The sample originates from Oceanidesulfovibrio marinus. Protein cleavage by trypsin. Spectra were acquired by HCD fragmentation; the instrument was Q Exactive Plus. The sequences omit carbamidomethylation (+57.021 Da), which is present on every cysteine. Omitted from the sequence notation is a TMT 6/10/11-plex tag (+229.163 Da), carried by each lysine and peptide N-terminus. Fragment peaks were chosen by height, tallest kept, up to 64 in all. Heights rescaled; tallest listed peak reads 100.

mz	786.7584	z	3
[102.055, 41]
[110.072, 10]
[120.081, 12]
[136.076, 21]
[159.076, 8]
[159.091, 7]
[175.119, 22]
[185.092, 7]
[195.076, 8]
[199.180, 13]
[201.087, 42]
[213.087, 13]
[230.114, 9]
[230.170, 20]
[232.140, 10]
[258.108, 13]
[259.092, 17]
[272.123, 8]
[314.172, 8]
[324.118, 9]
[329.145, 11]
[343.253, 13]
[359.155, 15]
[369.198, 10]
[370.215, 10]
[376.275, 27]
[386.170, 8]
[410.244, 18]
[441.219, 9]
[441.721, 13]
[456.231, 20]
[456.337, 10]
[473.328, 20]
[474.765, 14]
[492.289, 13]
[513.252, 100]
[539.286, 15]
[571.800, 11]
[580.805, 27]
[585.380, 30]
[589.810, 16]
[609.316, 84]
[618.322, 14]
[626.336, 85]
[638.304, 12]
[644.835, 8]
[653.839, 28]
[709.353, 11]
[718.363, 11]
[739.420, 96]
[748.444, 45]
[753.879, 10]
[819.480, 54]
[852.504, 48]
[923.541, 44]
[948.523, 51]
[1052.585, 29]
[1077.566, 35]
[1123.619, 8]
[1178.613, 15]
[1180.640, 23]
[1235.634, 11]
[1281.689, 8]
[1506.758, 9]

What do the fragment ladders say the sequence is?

Taking the precursor at m/z 786.7584 with its charge of 3+, we get a neutral mass of 2357.253 Da.

y series | from C-terminus | start H2O + H+ (19.018):
y1 175.119: +156.101 = R
y2 232.140: +57.021 = G
y3 369.198: +137.058 = H
y4 456.231: +87.033 = S
y5 513.252: +57.021 = G
y6 626.336: +113.084 = L/I
y7 739.420: +113.084 = L/I
y8 852.504: +113.084 = L/I
y9 923.541: +71.037 = A
y10 1052.585: +129.044 = E
y11 1123.619: +71.034 = A
y12 1180.640: +57.021 = G
y13 1281.689: +101.049 = T
Beyond the last y ion, up to the whole peptide (MH+): 1076.57 = an unassigned stretch

Starting from a proton (1.007), the b series reads from the N-terminus:
b1 343.253: +342.246 = L/I with the terminal +229.16
b2 456.337: +113.084 = L/I
b3 585.380: +129.043 = E
b4 748.444: +163.064 = Y
b5 819.480: +71.036 = A
b6 948.523: +129.043 = E
b7 1077.566: +129.043 = E
b8 1178.613: +101.047 = T
b9 1235.634: +57.021 = G
b 1506.758: +271.124 = a gap, perhaps D + R

matched_peptide = ILEYAEETGAEAIIIGSHGR; calculated_mass = 2357.243 Da. The masses do not tell L from I, so that choice is not read from the ladders.

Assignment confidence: secure, 99%
Assigned peaks: 102.055 is imm E, 110.072 is imm H, 136.076 is imm Y, 159.076 is TG internal, 175.119 is y1, 201.087 is AE internal, 230.114 is TGA internal, 230.170 is tag ion, 232.140 is y2, 258.108 is GAE internal, 259.092 is EE internal, 272.123 is AEA internal, 314.172 is EAI internal, 329.145 is GAEA internal, 343.253 is b1, 359.155 is ETGA internal, 369.198 is y3, 370.215 is y7++, 456.231 is y4, 456.337 is b2, 513.252 is y5, 585.380 is b3, 609.316 is y6-NH3, 626.336 is y6, 739.420 is y7, 748.444 is b4, 819.480 is b5, 852.504 is y8, 923.541 is y9, 948.523 is b6, 1052.585 is y10, 1077.566 is b7, 1123.619 is y11, 1178.613 is b8, 1180.640 is y12, 1235.634 is b9, 1281.689 is y13, 1506.758 is b12